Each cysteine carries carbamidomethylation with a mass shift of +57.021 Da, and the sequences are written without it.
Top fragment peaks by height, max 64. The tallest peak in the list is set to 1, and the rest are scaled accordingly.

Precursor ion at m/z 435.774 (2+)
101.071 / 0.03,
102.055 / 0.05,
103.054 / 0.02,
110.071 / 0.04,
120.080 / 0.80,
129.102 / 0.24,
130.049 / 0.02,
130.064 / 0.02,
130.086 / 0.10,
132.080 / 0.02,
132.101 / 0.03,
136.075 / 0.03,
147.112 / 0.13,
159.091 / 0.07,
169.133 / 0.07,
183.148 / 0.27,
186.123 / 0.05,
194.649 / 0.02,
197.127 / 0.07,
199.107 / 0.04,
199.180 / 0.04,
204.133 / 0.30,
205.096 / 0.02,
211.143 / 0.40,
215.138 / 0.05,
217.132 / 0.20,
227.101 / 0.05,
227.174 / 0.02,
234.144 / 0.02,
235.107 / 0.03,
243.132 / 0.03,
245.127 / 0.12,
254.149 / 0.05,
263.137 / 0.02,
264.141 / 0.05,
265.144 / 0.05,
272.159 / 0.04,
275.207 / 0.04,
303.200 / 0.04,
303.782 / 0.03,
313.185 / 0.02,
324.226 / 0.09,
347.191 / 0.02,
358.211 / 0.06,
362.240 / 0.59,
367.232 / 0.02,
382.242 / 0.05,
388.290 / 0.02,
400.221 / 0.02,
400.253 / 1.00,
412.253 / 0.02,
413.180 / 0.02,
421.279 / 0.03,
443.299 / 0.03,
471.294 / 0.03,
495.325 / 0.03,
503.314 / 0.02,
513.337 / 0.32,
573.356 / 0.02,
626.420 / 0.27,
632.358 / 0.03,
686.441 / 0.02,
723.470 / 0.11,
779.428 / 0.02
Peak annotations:
120.080  immonium F
129.102  y1-H2O
130.086  y1-NH3
147.112  y1
169.133  int PV-CO
183.148  int PL-CO
186.123  y2-H2O
197.127  int PV
199.180  int LI-CO
204.133  y2
211.143  int PL
217.132  a2
227.174  int LI
245.127  b2
254.149  int PVG
303.200  y3
324.226  int PLI
358.211  b3
362.240  y7 2+
367.232  int IPVG
382.242  y4-H2O
400.253  y4
421.279  int PLIP
443.299  a4
471.294  b4
513.337  y5
626.420  y6
723.470  y7
Candidate peptides:
1. FPLIPVGK [confident]
Mods: none
Theoretical neutral mass: 869.5375 Da
Explained intensity: 84%
Cleavages seen: 7 of 7
Source protein: Catalase (LOC116300772, A0A6P8IFP3)
Protein positions: 305-312

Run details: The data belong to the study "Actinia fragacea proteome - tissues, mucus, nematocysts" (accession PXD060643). Sampled organism(s): Actinia fragacea. Experimental condition: extract: SDT buffer protein extract, trypsin digest. Proteins were proteolysed with trypsin. Spectra were recorded on Q Exactive HF using HCD fragmentation.